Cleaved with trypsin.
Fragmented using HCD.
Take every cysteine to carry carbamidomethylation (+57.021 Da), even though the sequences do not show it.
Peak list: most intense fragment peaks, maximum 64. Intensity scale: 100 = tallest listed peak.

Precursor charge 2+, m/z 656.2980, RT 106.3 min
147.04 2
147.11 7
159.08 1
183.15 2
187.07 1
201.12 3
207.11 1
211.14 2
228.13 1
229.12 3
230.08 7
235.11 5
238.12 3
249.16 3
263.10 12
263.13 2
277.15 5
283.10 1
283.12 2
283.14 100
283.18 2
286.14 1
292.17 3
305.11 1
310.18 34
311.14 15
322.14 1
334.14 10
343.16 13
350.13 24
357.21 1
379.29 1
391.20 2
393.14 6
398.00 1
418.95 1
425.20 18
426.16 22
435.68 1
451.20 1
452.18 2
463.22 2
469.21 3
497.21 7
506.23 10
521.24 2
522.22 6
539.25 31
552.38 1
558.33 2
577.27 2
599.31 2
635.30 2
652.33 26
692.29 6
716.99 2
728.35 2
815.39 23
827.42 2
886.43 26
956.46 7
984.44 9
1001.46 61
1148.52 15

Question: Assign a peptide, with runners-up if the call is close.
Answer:
#1 YFDAYLNDYK, probability 99%

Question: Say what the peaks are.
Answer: {"147.11": "y1", "159.08": "internal DA-CO", "187.07": "internal DA", "207.11": "internal AY-CO", "228.13": "internal LN", "230.08": "internal ND", "235.11": "internal AY", "249.16": "internal YL-CO", "263.10": "internal FD", "277.15": "internal YL", "283.14": "a2", "292.17": "y2-H2O", "310.18": "y2", "311.14": "b2", "334.14": "internal FDA", "343.16": "internal LND", "350.13": "internal DAY", "391.20": "internal YLN", "393.14": "internal NDY", "425.20": "y3", "426.16": "b3", "463.22": "internal DAYL", "469.21": "a4", "497.21": "b4", "506.23": "internal YLND", "521.24": "y4-H2O", "522.22": "y4-NH3", "539.25": "y4", "635.30": "y5-NH3", "652.33": "y5", "815.39": "y6", "886.43": "y7", "984.44": "y8-NH3", "1001.46": "y8", "1148.52": "y9"}

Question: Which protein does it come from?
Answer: Protein translocase subunit SecD (secD, A0A150WDA3, Bdellovibrio bacteriovorus), residues 137 to 146.

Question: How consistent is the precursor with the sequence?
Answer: We calculate m/z 656.2982, so the error is -0.4 ppm.

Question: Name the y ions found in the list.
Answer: y1, y2, y3, y4, y5, y6, y7, y8 and y9.

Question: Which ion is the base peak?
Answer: At m/z 283.14 the ion is a2, which denotes the first 2 residues (YF), charge 1+, minus CO.